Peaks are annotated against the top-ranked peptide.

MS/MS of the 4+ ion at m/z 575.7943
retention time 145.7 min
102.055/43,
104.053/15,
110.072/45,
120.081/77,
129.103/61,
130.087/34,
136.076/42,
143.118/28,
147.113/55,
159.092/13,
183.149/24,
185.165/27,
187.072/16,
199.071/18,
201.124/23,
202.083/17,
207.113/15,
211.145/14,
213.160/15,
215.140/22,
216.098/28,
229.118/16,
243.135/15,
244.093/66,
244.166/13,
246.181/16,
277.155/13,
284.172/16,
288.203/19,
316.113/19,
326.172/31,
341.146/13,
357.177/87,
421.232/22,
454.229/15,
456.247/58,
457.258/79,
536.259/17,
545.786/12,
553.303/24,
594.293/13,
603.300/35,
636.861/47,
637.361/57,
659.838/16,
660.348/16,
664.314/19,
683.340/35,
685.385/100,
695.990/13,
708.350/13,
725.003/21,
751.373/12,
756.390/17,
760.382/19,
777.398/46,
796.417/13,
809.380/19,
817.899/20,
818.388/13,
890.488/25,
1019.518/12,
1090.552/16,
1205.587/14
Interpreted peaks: 147.113 is y1+, 284.172 is y2+, 421.232 is y3+, 536.259 is y4+, 664.314 is y5+, 777.398 is y6+, 890.488 is y7+, 1019.518 is y8+, 545.786 is y9++, 1205.587 is y10+, 603.300 is y10++, 659.838 is y11++, 760.382 is y13++, 817.899 is y14++, 244.093 is b2+, 357.177 is b3+, 456.247 is b4+, 553.303 is b5+, 129.103 is y1-H2O+, 130.087 is y1-NH3+, 594.293 is y10-H2O++, 708.350 is y12-NH3++, 751.373 is y13-H2O++, 809.380 is y14-NH3++, 216.098 is a2+, 183.149 is internal PI-CO, 185.165 is internal IV-CO, 187.072 is internal DA, 201.124 is internal ID-CO, 202.083 is internal SN, 211.145 is internal PI, 213.160 is internal IV, 215.140 is internal EI-CO, 229.118 is internal ID, 243.135 is internal EI, 316.113 is internal DAE, 326.172 is internal PID, 102.055 is imm(E), 110.072 is imm(H)
Candidate peptides: {"NEIVPIDSNLDAEILQDHHK": "secure, 99%"}
Monoisotopic mass: 2299.1444 Da
Precursor mass error: +1.6 ppm
Share of listed intensity explained: 60%
Bond coverage: 17 of 19
Organism: Homo sapiens
Stretches of unproven order: N1-E2, S8-N9

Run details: The material is from Homo sapiens. Recorded for this sample: method: Q Exactive, LC-MS/MS. Protease for the digest: trypsin. Precursors were fragmented using HCD.